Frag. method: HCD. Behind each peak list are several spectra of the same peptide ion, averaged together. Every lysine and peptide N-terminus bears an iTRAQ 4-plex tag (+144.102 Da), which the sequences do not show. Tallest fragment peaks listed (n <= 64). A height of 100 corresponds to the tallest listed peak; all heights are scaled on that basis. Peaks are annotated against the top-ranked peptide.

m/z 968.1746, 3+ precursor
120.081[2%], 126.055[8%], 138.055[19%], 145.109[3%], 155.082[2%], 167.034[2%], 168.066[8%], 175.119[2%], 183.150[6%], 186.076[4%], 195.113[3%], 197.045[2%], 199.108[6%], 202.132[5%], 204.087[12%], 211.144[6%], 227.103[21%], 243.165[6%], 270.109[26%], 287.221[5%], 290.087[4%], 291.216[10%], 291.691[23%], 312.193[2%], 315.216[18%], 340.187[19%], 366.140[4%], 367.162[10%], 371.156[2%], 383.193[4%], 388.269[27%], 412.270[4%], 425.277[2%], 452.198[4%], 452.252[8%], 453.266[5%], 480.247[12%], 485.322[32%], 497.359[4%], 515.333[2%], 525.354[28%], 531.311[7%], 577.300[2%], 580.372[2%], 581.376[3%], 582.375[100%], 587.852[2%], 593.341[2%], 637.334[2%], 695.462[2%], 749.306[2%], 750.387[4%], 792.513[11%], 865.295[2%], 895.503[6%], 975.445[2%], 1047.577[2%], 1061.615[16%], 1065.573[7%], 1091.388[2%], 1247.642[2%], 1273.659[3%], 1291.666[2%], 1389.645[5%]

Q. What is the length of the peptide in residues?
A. The peptide has 25 residues.

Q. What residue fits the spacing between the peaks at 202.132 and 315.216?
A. The residue mass of leucine or isoleucine (L/I) is 113.084, which matches the gap of 113.084.

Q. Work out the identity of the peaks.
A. 291.216 (y1 +K) | 388.269 (y2 +P) | 485.322 (y3 +P) | 243.165 (y3(2+)) | 582.375 (y4 +P) | 291.691 (y4(2+)) | 695.462 (y5 +L) | 792.513 (y6 +P) | 1061.615 (y9 +PGD) | 531.311 (y9(2+)) | 587.852 (y10(2+) +L) | 202.132 (b1 +G) | 315.216 (b2 +I) | 412.270 (b3 +P) | 525.354 (b4 +L) | 895.503 (b8) | 1389.645 (b12) | 1065.573 (b10-H3PO4) | 1291.666 (b12-H3PO4) | 287.221 (a2) | 497.359 (a4) | 155.082 (internal-PG) | 183.150 (internal-IP-CO) | 195.113 (internal-PP) | 199.108 (internal-PT) | 211.144 (internal-IP) | 227.103 (internal-PE) | 270.109 (internal-PGD) | 312.193 (internal-LPT) | 340.187 (internal-PEL) | 367.162 (internal-PGDP) | 371.156 (internal-PTGD) | 383.193 (internal-LPGD) | 453.266 (internal-PELL) | 480.247 (internal-PGDPL) | 577.300 (internal-PGDPLP) | 145.109 (tag ion)

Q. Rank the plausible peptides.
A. GIPLPTGDTS[Phospho]PEPELLPGDPLPPPK
Match confidence: highly likely, 85%
Could also be: GIPLPTGDT[Phospho]SPEPELLPGDPLPPPK (less likely, 15%)
The peaks do not settle the modification site.

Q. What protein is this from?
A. Eukaryotic translation initiation factor 3 subunit G (Eif3g, Q9Z1D1), residues 33 to 57.